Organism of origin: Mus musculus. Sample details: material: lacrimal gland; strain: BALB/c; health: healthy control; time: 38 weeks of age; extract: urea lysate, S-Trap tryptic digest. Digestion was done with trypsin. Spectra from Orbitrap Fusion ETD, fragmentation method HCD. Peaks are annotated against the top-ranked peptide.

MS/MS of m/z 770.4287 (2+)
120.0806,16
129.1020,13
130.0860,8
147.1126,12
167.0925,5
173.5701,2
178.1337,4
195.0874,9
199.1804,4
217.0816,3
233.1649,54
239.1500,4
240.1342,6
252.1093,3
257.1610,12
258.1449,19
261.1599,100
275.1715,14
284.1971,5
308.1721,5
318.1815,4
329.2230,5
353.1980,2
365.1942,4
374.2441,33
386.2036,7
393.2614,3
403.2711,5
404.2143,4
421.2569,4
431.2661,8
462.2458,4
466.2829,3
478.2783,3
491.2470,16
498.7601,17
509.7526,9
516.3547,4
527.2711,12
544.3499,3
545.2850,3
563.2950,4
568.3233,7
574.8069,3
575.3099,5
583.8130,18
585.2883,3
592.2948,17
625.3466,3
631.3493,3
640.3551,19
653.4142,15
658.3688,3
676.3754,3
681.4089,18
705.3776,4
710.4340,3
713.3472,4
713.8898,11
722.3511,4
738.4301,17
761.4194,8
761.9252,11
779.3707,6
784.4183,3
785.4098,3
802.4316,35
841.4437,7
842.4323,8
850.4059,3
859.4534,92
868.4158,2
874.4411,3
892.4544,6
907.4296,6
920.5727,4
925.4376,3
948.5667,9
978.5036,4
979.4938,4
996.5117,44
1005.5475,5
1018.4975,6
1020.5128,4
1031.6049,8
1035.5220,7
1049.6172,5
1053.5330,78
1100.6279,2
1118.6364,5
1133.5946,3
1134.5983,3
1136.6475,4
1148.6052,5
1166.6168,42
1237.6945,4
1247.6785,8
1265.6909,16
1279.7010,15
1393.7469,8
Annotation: {"147.1126": "y1", "275.1715": "y2", "404.2143": "y3", "491.2470": "y4", "592.2948": "y5", "705.3776": "y6", "802.4316": "y7", "859.4534": "y8", "996.5117": "y9", "498.7601": "y9 2+", "1053.5330": "y10", "527.2711": "y10 2+", "1166.6168": "y11", "583.8130": "y11 2+", "1279.7010": "y12", "640.3551": "y12 2+", "713.8898": "y13 2+", "261.1599": "b2", "374.2441": "b3", "544.3499": "b5", "681.4089": "b6", "738.4301": "b7", "948.5667": "b9", "1049.6172": "b10", "1136.6475": "b11", "1265.6909": "b12", "1393.7469": "b13", "129.1020": "y1-H2O", "130.0860": "y1-NH3", "257.1610": "y2-H2O", "258.1449": "y2-NH3", "386.2036": "y3-H2O", "784.4183": "y7-H2O", "785.4098": "y7-NH3", "841.4437": "y8-H2O", "842.4323": "y8-NH3", "978.5036": "y9-H2O", "979.4938": "y9-NH3", "1035.5220": "y10-H2O", "1148.6052": "y11-H2O", "574.8069": "y11-H2O 2+", "631.3493": "y12-H2O 2+", "1031.6049": "b10-H2O", "1118.6364": "b11-H2O", "1247.6785": "b12-H2O", "233.1649": "a2", "516.3547": "a5", "653.4142": "a6", "710.4340": "a7", "920.5727": "a9", "1237.6945": "a12", "761.4194": "precursor-H2O 2+", "167.0925": "int GH-CO", "195.0874": "int GH", "217.0816": "int SE", "252.1093": "int GHG", "284.1971": "int ILG", "308.1721": "int LGH", "365.1942": "int LGHG", "421.2569": "int ILGH", "431.2661": "int FILG", "120.0806": "imm(F)", "761.9252": "precursor-H2O 2+ 13C"}
Likeliest peptide: LFILGHGPLTSEQK
Probability: 0.99
Also possible: none close
Monoisotopic mass: 1538.8457 Da; Matched intensity: 86%; Bond coverage: 13 of 13; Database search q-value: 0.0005; Source protein: Odorant-binding protein 1a (Obp1a, Q9D3H2); Neutral mass: 1538.843 Da; Specificity: one end was not made by the enzyme